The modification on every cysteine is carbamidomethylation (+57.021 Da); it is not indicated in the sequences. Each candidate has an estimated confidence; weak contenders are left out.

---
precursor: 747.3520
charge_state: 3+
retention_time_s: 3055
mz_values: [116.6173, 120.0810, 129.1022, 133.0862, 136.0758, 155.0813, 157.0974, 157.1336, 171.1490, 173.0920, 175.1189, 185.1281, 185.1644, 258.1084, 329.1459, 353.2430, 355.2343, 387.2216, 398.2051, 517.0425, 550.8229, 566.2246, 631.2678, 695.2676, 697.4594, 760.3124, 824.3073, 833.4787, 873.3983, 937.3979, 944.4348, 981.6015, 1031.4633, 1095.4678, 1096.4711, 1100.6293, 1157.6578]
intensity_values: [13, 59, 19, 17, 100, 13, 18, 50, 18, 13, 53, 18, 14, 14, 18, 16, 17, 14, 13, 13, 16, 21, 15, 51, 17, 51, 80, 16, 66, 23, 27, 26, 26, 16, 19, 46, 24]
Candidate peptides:
#1 LATTALYFTYSALEEEM(+15.99)DR, probability 0.90
Modified residues: oxidation on M17 | Elemental formula: C99H150N22O35S | Calculated mass: 2239.0355 Da | Matched intensity: 68% | Backbone bonds with an ion: 8 of 18 | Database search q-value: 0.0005 | Source protein: Heme oxygenase 2 (Hmox2, O70252) | Neutral mass: 2239.034 Da
Labelled peaks:
- y1, 175.1189
- y4, 566.2246
- y5, 695.2676
- y6, 824.3073
- y7, 937.3979
- y9, 1095.4678
- b2, 185.1281
- b4, 387.2216
- y5-CH4SO, 631.2678
- y6-CH4SO, 760.3124
- y7-CH4SO, 873.3983
- y8-CH4SO, 944.4348
- y9-CH4SO, 1031.4633
- a2, 157.1336
- int(AT-H2O), 155.0813
- int(AT), 173.0920
- imm(F), 120.0810
- imm(Y), 136.0758
- y9 M+1, 1096.4711

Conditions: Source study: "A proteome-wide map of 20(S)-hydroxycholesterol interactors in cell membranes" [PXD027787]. Sample origin: Mus musculus. Digestion of the proteins employed trypsin. Precursors were fragmented using HCD.